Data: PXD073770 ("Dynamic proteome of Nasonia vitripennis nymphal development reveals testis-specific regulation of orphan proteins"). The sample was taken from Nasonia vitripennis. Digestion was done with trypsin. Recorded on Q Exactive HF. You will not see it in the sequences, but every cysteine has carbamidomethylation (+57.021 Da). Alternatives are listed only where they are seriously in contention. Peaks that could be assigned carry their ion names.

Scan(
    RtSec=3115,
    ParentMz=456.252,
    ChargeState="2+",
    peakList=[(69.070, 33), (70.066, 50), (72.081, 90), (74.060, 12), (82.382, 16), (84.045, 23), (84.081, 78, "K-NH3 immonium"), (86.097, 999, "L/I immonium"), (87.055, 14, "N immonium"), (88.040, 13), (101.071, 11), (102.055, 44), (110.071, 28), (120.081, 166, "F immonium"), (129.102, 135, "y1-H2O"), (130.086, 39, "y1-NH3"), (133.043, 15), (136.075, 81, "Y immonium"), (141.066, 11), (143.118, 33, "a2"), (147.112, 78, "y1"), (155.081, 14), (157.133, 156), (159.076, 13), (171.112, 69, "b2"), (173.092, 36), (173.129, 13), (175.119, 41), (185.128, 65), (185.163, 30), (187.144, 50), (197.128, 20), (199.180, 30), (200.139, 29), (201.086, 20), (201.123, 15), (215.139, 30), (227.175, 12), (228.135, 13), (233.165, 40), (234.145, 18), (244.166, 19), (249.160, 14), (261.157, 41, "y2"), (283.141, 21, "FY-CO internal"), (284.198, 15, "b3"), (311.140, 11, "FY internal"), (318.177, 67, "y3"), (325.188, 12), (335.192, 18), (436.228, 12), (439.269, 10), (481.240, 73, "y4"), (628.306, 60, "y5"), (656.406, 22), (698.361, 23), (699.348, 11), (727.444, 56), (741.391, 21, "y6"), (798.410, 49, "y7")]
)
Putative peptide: IGLFYGNK
Match confidence: almost certain, 99%
Monoisotopic mass: 910.4913 Da
Intensity explained: 63%
Bonds covered: 7 of 7
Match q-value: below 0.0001
Taxon: Nasonia vitripennis
Observed mass: 910.489 Da
Order not fixed by the main ion series: none